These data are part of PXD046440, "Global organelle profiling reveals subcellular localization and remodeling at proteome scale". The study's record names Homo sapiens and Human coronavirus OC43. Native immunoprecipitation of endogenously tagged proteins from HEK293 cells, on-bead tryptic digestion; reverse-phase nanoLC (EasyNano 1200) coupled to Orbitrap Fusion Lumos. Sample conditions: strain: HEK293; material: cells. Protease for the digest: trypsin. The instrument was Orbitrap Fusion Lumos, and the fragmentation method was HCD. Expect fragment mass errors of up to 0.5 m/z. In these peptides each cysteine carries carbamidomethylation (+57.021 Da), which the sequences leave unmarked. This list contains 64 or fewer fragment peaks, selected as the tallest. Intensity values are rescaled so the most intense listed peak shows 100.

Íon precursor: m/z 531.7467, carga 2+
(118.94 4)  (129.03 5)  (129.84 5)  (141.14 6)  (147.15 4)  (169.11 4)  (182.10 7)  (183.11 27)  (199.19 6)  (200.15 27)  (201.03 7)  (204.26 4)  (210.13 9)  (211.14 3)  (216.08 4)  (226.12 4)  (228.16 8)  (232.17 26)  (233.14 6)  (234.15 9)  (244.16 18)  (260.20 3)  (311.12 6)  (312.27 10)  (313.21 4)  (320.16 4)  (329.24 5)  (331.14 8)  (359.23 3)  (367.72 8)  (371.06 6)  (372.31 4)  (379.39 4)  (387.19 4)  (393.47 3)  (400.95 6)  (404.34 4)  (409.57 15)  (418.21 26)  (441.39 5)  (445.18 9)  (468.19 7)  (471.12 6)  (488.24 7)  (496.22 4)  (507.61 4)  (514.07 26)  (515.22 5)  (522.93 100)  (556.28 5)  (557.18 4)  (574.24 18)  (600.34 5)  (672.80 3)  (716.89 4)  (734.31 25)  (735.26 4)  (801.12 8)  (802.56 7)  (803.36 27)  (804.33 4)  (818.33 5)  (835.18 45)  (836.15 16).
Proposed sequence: QVTCENSPK
Assignment confidence: 99%
Chemical formula: C42H71N13O17S
Precursor mass error: -2.2 ppm
Intensity explained: 53%
Bond coverage: 7 of 8
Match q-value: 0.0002
Taxon: Homo sapiens
Precursor neutral mass: 1061.479 Da
Order taken from the database: Q1-V2
What each peak is: 129.03: y1-H2O; 147.15: y1; 200.15: a2; 210.13: b2-H2O; 226.12: y2-H2O; 228.16: b2; 244.16: y2; 311.12: b3-H2O; 329.24: b3; 331.14: y3; 418.21: y7++; 445.18: y4; 471.12: b4-H2O; 522.93: precursor-H2O++; 556.28: y5-H2O; 574.24: y5; 734.31: y6; 735.26: y6 isotope; 818.33: y7-NH3; 835.18: y7; 836.15: y7 isotope